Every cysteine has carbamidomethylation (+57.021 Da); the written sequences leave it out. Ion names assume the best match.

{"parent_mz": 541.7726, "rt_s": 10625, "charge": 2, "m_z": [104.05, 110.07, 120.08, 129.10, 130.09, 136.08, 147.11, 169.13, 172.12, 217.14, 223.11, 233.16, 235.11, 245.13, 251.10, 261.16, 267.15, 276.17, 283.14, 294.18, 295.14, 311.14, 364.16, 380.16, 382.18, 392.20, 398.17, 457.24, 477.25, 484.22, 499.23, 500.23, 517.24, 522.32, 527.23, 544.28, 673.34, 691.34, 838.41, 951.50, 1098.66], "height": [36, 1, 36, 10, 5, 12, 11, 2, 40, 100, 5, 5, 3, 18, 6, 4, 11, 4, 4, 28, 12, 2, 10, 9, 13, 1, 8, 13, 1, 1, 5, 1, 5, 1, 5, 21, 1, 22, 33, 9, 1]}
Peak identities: 104.05: imm. M; 120.08: imm. F; 129.10: y1-H2O; 130.09: y1-NH3; 136.08: imm. Y; 147.11: y1; 217.14: a2; 223.11: internal SY-CO; 233.16: internal LF-CO; 235.11: internal FS; 245.13: b2; 251.10: internal SY; 261.16: internal LF; 267.15: internal FF-CO; 276.17: y2-H2O; 283.14: internal YF-CO; 294.18: y2; 295.14: internal FF; 311.14: internal YF; 364.16: internal FFS-H2O; 380.16: internal FSY-H2O; 382.18: internal FFS; 392.20: b3; 398.17: internal FSY; 457.24: y3; 544.28: y4; 673.34: y5-H2O; 691.34: y5; 838.41: y6; 951.50: y7
Match: MLFFSYFK
Estimated probability: 0.99
PTMs: none
Formula: C56H75N9O11S
Calculated monoisotopic mass: 1081.5307 Da
Share of listed intensity explained: 88%
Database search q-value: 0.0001
Measured neutral mass: 1081.531 Da

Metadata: Proteolysis: trypsin. Analysis was carried out on Q Exactive.